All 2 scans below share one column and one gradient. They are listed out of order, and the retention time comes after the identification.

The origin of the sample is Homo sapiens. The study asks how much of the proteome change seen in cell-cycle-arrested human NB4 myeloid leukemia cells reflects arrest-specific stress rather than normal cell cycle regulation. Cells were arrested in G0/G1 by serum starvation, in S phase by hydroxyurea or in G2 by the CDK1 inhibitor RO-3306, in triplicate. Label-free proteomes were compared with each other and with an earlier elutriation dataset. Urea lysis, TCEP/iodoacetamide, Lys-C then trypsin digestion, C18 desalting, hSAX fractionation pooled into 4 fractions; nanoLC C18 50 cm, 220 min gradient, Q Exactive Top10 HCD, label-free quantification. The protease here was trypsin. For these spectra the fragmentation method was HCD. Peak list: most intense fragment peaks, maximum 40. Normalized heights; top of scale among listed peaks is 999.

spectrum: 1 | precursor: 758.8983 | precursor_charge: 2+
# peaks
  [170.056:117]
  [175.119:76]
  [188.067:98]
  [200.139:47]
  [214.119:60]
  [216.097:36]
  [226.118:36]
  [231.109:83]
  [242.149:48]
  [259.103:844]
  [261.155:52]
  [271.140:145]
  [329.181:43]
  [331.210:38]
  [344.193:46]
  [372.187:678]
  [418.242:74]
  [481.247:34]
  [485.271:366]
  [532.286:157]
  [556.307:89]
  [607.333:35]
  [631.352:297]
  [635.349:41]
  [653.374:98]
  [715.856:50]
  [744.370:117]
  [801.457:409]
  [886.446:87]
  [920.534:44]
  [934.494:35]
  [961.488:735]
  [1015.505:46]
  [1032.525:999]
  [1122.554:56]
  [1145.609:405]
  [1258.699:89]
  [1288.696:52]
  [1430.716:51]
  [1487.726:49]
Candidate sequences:
* (carb)-SGALLAC(cam)GIVNSGVR | 0.99
Annotated peaks: [(175.119, "y1"), (331.210, "y3"), (418.242, "y4"), (532.286, "y5"), (631.352, "y6"), (801.457, "y8"), (961.488, "y9"), (481.247, "y9^2"), (1032.525, "y10"), (1145.609, "y11"), (1258.699, "y12"), (188.067, "b2"), (259.103, "b3"), (372.187, "b4"), (485.271, "b5"), (556.307, "b6"), (886.446, "b9"), (1015.505, "y10-NH3"), (170.056, "b2-H2O"), (231.109, "a3"), (344.193, "a4"), (214.119, "internal VN"), (242.149, "internal GAL")]
Retention time: 89.8 min

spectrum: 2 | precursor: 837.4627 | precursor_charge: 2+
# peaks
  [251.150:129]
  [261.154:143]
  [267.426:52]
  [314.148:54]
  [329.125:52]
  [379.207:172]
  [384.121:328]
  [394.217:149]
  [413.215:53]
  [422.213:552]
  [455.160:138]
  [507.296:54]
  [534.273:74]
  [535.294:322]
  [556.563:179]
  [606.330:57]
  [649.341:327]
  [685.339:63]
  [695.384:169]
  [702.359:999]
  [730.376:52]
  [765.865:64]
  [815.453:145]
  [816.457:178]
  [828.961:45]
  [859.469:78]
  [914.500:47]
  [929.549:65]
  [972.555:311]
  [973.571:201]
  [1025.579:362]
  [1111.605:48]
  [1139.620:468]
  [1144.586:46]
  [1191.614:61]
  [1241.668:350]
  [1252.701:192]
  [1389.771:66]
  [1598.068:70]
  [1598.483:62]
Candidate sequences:
* (carb)-LQHINPLLPAC(cam)LNK | 0.99
Annotated peaks: [(261.154, "y2"), (534.273, "y4"), (702.359, "y6"), (1025.579, "y9"), (1139.620, "y10"), (1252.701, "y11"), (1389.771, "y12"), (695.384, "y12^2"), (422.213, "b3"), (535.294, "b4"), (649.341, "b5"), (859.469, "b7"), (972.555, "b8"), (685.339, "y6-NH3"), (394.217, "a3"), (251.150, "internal HI"), (329.125, "internal PAC(cam)"), (379.207, "internal QHI")]
Retention time: 88.5 min